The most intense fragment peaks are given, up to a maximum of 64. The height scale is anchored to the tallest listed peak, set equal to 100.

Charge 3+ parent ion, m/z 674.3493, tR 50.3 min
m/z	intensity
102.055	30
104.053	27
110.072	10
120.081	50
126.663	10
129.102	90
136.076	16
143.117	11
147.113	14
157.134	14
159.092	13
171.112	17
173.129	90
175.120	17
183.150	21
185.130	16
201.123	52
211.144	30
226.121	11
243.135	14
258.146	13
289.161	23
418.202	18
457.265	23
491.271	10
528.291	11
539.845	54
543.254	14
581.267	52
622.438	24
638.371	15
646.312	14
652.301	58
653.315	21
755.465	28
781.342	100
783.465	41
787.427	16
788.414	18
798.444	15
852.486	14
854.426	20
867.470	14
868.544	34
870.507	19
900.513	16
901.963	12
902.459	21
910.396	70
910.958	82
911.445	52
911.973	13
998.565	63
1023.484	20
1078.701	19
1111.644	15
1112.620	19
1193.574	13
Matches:
  SILERALSQLEEAYENR	0.99
Monoisotopic mass: 2020.0225 Da
Explained intensity: 54%
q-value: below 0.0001
From protein: cysteine-S-conjugate beta-lyase (Amuc_2102, B2UPN3)
Position in protein: 375-391
Species: Akkermansia muciniphila
Precursor neutral mass: 2020.026 Da
Annotation:
y6: 781.342
a2: 173.129
y15^2: 910.958
y7: 910.396
b9: 998.565
y5: 652.301
b2: 201.123
y4: 581.267
b7: 783.465
imm. E: 102.055
y2: 289.161
y15-17^2: 902.459
y14^2: 854.426
y8: 1023.484
b8: 870.507
y3: 418.202
y1: 175.120
imm. Y: 136.076
AL internal: 185.130
b10: 1111.644
b8-18: 852.486
AL-28 internal: 157.134
LE internal: 243.135
y15-18^2: 901.963
b9-17^2: 491.271

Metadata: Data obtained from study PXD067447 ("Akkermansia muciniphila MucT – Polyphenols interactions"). Species: Akkermansia muciniphila ATCC BAA-835. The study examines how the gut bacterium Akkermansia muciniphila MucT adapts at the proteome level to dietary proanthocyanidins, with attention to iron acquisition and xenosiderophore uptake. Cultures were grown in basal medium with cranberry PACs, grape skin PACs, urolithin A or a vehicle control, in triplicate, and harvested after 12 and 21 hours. Sample details: strain: MucT (ATCC BAA-835); material: cells; medium: basal medium; treatment: vehicle control; time: 12 h. Digest: trypsin. Data were collected with HCD fragmentation on Orbitrap Exploris 480.